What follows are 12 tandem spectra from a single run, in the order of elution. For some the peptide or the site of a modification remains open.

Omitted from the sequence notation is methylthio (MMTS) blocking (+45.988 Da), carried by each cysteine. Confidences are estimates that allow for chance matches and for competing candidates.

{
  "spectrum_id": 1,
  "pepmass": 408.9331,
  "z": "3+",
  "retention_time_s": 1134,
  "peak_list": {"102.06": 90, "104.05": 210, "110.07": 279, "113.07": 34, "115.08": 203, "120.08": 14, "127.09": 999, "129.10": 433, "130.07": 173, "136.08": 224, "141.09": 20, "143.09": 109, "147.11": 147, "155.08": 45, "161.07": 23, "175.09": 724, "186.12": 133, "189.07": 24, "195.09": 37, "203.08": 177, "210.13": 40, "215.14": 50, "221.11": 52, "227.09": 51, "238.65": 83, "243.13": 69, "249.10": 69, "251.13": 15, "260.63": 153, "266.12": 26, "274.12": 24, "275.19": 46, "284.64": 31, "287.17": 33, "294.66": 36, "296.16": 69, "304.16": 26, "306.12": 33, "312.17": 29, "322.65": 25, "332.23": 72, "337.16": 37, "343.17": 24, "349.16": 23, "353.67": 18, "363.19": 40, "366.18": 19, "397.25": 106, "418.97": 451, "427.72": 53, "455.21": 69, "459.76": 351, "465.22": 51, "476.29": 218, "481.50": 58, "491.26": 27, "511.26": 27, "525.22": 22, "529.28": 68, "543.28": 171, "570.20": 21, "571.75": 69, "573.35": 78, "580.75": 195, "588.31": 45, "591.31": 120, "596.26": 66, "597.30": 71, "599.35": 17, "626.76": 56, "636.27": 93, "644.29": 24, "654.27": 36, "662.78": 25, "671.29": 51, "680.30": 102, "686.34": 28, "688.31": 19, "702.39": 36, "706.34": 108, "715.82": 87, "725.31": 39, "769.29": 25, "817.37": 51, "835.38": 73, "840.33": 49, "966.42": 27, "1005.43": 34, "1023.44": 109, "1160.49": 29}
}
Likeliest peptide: none found
Neutral mass: 1223.777 Da

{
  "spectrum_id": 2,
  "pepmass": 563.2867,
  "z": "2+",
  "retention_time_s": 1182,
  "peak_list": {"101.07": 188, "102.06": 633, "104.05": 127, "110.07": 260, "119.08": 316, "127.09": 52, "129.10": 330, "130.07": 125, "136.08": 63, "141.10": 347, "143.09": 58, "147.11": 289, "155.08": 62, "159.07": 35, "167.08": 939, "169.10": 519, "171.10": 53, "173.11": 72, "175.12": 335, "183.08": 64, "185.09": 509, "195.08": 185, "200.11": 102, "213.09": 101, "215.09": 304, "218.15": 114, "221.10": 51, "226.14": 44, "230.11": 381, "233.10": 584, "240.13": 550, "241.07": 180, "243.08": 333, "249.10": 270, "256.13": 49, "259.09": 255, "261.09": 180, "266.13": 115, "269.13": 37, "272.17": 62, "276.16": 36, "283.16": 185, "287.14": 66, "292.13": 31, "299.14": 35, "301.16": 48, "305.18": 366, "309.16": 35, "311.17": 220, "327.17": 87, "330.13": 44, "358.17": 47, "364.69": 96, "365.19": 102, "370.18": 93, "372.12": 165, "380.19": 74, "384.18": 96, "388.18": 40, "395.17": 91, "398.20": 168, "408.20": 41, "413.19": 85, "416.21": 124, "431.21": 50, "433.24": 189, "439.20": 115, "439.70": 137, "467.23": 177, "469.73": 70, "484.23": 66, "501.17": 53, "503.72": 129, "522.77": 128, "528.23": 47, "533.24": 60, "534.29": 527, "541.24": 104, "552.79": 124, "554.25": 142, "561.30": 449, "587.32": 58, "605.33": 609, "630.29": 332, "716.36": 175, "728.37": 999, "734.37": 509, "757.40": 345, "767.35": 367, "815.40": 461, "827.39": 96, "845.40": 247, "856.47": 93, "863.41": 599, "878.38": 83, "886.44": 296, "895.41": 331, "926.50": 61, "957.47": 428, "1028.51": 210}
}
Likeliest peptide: PAAASPGSGASPR 90%
Precursor mass error: +1.3 ppm; Neutral mass: 1124.559 Da; Order not shown by the fragments: P6-S11
Assigned peaks: 141.10 a2; 169.10 b2; 175.12 y1; 230.11 int. AAS; 256.13 int. ASP; 272.17 y2; 299.14 int. PGSG; 311.17 b4; 327.17 int. AASP; 364.69 y8 2+; 380.19 b5-H2O; 398.20 b5; 408.20 y9 2+; 728.37 y8; 815.40 y9; 886.44 y10; 957.47 y11; 1028.51 y12

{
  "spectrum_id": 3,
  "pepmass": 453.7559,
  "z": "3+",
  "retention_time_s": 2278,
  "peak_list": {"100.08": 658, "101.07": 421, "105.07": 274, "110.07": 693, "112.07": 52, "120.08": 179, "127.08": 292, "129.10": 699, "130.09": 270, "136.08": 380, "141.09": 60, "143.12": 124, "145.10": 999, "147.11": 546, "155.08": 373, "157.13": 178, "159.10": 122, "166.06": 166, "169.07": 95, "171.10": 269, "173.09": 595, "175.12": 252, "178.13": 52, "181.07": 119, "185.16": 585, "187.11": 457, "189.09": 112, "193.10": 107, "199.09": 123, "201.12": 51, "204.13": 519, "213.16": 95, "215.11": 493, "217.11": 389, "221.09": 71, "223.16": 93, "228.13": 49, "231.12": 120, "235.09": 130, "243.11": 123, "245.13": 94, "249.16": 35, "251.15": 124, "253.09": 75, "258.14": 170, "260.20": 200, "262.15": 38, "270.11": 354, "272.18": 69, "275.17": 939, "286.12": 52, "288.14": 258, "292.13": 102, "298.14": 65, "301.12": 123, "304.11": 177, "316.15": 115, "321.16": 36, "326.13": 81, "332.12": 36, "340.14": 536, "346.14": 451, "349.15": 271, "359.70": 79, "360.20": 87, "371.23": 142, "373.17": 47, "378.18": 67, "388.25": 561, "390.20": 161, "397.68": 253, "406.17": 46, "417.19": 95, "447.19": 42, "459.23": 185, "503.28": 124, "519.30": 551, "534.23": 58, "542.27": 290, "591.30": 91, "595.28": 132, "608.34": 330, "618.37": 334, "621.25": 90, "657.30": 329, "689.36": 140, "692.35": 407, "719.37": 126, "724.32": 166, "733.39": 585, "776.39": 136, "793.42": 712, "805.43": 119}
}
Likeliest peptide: unassigned
Neutral mass: 1358.246 Da

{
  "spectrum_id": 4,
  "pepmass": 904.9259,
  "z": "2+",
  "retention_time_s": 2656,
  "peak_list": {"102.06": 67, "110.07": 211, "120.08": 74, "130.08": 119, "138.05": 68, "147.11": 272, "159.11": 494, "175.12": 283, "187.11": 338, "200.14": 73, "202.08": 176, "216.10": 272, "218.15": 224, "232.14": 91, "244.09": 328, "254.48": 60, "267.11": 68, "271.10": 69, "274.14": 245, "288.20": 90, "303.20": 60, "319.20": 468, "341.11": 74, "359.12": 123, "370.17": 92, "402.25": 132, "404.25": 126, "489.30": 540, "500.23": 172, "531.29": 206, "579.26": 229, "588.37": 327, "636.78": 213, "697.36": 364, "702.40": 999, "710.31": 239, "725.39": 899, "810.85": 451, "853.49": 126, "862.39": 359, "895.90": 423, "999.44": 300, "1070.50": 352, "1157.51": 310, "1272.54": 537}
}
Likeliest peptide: NEDGPNDDVQHVGITAK 99%
Precursor mass error: +2.0 ppm; Source protein: Porphobilinogen deaminase (HMBS, A0A8V0ZS97); Residues: 301-317; Neutral mass: 1807.837 Da; Order not shown by the fragments: N1-E2, P5-V9, Q10-H11, G13-I14
Assigned peaks: 102.06 imm(E); 110.07 imm(H); 147.11 y1; 200.14 y2-H2O; 216.10 a2; 218.15 y2; 244.09 b2; 319.20 y3; 341.11 b3-H2O; 359.12 b3; 489.30 y5; 588.37 y6; 697.36 y13 2+; 853.49 y8

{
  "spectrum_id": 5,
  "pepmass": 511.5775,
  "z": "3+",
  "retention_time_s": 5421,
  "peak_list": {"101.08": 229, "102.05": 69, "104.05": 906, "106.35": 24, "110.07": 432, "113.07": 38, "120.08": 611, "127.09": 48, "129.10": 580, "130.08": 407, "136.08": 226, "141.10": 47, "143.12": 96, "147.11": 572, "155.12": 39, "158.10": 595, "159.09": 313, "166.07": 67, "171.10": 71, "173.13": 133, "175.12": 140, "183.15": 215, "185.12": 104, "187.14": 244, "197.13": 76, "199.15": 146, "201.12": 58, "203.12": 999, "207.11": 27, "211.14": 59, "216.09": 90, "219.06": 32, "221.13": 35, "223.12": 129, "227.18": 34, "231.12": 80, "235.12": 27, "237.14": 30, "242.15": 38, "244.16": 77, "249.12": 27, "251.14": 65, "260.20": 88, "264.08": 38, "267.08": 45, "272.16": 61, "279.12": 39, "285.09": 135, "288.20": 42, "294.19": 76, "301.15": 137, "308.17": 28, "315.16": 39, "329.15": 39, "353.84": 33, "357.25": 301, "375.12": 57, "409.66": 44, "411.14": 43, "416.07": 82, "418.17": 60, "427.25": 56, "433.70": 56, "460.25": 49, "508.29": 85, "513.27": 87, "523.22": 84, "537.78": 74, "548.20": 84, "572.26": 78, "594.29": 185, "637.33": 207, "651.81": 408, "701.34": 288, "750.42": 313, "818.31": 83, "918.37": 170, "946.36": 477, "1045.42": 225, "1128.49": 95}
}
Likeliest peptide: MVDNWRPCQPLK 90%
Precursor mass error: +0.6 ppm; Source protein: Carbonic anhydrase 2 (CA2, P07630); Residues: 240-251; Neutral mass: 1531.711 Da; Order not shown by the fragments: N4-Q9
Assigned peaks: 104.05 imm(M); 147.11 y1; 203.12 a2; 231.12 b2; 260.20 y2; 329.15 int. VDN; 357.25 y3; 375.12 int. PCQ; 572.26 int. DNWR; 594.29 y9 2+; 651.81 y10 2+; 701.34 y11 2+

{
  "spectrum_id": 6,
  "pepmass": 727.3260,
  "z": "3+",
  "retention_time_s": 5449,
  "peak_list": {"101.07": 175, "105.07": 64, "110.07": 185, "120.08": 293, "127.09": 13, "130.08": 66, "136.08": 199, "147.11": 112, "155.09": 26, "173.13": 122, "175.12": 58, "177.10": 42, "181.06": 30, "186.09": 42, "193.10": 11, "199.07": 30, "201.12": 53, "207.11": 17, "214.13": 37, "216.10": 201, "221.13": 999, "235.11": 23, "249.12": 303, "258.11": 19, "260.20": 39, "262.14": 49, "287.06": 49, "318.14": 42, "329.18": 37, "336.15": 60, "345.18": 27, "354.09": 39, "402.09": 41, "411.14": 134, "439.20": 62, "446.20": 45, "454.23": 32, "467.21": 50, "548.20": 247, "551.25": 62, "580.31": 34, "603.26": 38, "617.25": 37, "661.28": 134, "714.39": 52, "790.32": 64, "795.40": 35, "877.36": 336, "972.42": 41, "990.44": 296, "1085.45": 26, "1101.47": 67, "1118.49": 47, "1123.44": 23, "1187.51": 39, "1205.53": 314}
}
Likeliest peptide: unassigned
Neutral mass: 2178.956 Da

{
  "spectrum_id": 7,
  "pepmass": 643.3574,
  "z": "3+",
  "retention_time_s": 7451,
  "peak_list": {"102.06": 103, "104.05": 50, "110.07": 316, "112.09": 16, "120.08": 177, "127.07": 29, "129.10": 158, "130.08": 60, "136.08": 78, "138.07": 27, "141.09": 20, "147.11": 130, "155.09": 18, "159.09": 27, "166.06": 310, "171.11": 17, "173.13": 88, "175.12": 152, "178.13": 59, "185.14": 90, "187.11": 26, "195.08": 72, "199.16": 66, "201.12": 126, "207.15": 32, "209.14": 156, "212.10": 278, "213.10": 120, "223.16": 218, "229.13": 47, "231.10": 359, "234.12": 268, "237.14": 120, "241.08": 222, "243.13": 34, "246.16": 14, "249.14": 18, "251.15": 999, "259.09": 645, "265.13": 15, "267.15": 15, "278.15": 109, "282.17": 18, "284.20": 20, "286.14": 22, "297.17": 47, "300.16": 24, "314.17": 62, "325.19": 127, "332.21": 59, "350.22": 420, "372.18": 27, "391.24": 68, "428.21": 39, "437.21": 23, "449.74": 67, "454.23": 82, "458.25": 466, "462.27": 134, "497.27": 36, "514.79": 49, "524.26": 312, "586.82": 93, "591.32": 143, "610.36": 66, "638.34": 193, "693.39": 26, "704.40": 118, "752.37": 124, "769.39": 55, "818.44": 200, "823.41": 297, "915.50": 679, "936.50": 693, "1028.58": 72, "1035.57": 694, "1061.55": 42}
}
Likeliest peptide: no confident match
Neutral mass: 1927.050 Da
A peptide near this m/z would explain some peaks: EELPNIEALMK, charge 2, m/z 643.84; its peaks: 147.11 y1; 259.09 b2; 278.15 y2; 372.18 b3; 391.24 y3; 462.27 y4; 591.32 y5; 704.40 y6; 818.44 y7; 915.50 y8; 1028.58 y9

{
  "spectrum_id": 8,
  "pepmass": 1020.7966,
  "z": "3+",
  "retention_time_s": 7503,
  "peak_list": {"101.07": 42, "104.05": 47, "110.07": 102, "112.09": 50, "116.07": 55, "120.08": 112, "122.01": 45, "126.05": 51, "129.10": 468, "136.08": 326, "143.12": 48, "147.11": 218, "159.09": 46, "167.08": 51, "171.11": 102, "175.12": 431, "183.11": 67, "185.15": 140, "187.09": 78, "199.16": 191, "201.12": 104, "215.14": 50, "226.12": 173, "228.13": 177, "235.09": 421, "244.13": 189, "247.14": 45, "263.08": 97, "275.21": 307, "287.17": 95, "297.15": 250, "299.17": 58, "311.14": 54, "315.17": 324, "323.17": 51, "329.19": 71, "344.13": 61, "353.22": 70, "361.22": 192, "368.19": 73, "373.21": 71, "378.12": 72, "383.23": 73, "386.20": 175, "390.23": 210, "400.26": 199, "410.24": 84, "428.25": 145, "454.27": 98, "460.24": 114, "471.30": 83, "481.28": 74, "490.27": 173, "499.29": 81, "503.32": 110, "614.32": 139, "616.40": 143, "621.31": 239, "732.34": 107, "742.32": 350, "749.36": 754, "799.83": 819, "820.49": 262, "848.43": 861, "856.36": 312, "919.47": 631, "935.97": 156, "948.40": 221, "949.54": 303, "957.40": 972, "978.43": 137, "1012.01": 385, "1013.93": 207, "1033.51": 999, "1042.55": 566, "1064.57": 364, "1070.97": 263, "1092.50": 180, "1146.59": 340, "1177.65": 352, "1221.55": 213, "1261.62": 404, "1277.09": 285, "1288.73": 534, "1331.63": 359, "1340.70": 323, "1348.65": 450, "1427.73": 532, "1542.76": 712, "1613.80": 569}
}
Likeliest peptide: no peptide assigned
Neutral mass: 3059.368 Da
A peptide near this m/z would explain some peaks: LGGSLADSYLDEGFLLDKK, charge 2, m/z 1021.03; its peaks: 147.11 y1; 171.11 b2; 228.13 b3; 275.21 y2; 315.17 b4; 390.23 y3; 428.25 b5; 499.29 b6; 614.32 b7; 616.40 y5; 820.49 y7; 1177.65 y10; 1542.76 y13; 1613.80 y14

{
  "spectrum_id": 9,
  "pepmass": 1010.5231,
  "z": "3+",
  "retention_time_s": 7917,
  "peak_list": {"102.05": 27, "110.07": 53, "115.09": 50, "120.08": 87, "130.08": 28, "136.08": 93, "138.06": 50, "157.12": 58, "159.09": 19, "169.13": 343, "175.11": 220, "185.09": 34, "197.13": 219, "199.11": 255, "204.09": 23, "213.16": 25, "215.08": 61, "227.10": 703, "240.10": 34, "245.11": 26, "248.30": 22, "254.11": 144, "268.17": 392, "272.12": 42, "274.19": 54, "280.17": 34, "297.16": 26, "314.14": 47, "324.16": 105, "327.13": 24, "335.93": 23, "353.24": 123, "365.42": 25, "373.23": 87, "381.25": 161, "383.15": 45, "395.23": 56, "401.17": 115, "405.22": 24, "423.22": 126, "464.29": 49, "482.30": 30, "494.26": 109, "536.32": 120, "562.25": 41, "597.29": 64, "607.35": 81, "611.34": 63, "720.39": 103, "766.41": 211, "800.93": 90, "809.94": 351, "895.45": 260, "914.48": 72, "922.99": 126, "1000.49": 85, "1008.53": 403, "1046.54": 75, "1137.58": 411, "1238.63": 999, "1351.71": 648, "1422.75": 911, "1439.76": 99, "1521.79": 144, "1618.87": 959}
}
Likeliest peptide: no peptide assigned
Neutral mass: 3028.547 Da

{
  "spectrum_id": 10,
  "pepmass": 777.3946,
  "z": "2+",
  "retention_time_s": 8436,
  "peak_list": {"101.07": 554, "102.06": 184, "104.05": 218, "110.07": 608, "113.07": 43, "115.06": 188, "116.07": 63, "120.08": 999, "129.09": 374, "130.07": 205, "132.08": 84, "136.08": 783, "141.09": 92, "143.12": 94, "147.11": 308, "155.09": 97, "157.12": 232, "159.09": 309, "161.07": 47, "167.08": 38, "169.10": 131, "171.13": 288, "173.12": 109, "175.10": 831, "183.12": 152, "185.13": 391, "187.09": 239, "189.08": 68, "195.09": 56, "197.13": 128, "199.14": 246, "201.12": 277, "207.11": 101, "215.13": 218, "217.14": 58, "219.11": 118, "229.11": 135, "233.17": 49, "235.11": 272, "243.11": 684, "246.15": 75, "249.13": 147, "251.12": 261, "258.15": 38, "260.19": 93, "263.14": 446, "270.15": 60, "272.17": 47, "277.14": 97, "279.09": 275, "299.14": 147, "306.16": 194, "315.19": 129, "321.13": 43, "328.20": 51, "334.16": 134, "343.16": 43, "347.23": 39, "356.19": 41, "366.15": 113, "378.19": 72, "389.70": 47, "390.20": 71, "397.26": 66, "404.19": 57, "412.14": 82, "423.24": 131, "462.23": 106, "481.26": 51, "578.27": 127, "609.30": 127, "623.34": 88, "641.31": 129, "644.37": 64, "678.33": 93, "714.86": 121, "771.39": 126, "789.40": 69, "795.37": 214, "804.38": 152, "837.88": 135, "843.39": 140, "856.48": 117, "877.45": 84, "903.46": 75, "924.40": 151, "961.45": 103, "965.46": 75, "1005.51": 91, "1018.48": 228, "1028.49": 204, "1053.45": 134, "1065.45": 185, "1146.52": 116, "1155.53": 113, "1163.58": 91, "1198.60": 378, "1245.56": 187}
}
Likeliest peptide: no confident match
Neutral mass: 1552.775 Da

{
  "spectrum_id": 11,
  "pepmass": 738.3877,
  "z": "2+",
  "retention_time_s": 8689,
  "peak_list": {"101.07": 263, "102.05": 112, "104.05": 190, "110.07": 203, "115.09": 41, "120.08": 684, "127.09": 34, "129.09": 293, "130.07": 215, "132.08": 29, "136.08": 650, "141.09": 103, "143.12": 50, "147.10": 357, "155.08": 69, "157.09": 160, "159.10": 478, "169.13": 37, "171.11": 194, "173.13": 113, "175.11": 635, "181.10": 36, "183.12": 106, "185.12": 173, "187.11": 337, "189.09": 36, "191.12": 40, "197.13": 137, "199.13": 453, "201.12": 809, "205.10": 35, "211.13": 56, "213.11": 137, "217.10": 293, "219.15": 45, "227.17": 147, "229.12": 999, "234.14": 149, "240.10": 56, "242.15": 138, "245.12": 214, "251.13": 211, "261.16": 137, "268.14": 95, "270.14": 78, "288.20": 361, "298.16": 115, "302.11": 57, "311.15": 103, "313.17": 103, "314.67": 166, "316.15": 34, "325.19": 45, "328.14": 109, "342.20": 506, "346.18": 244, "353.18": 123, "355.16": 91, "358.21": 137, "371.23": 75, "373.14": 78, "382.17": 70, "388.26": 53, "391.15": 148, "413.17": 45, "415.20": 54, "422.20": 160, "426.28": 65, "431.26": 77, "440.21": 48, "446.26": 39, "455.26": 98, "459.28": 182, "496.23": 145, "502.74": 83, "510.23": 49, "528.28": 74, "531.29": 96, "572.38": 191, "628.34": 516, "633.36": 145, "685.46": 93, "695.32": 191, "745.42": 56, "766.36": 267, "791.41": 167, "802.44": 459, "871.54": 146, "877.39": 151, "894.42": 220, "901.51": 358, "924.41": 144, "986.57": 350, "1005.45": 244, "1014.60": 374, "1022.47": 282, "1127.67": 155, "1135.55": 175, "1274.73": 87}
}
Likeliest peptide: SSSEVDWILAQIK 60%
Neutral mass: 1474.761 Da
Assigned peaks: 101.07 imm(Q); 371.23 y3-NH3; 373.14 b4-H2O; 388.26 y3; 391.15 b4; 572.38 y5; 685.46 y6; 871.54 y7; 986.57 y8
Probable second peptide in the scan: TPFLLVGTQIDLR, charge 2, m/z 736.93; its peaks: 288.20 y2; 346.18 b3; 745.42 y6; 802.44 y7; 901.51 y8; 1014.60 y9

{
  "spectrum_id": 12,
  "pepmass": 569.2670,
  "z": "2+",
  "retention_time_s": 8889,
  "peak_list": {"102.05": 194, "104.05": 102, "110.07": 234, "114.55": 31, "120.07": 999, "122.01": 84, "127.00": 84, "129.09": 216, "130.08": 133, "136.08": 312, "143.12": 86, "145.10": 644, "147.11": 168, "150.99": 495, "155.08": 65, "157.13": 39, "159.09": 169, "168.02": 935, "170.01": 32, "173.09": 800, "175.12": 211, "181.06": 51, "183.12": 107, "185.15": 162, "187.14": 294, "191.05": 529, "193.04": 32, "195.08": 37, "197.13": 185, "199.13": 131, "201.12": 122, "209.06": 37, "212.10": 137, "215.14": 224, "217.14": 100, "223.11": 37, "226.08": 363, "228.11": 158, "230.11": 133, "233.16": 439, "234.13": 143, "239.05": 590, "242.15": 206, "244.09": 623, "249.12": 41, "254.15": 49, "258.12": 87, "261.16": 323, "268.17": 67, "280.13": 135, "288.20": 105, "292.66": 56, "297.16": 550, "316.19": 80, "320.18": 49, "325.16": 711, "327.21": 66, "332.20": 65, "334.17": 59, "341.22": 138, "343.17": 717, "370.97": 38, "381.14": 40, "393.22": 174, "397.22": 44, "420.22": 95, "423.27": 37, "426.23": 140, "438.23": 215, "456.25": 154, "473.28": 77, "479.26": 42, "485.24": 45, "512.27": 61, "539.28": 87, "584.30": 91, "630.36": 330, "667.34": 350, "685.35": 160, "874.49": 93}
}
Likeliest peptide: ENVLQTLTAC 90%
Precursor mass error: -1.0 ppm; Neutral mass: 1136.519 Da; Order not shown by the fragments: E1-N2, V3-L4, L7-T8
Assigned peaks: 102.05 a1; 168.02 y1; 226.08 b2-H2O; 239.05 y2; 244.09 b2; 316.19 int. TLT; 341.22 int. VLQ; 438.23 b4-H2O; 456.25 b4; 584.30 b5; 667.34 b6-H2O; 685.35 b6

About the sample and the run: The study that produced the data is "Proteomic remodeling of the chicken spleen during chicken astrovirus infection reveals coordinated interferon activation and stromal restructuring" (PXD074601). Material from Gallus gallus was analysed. Protein digestion was performed with trypsin. Spectra from Q Exactive.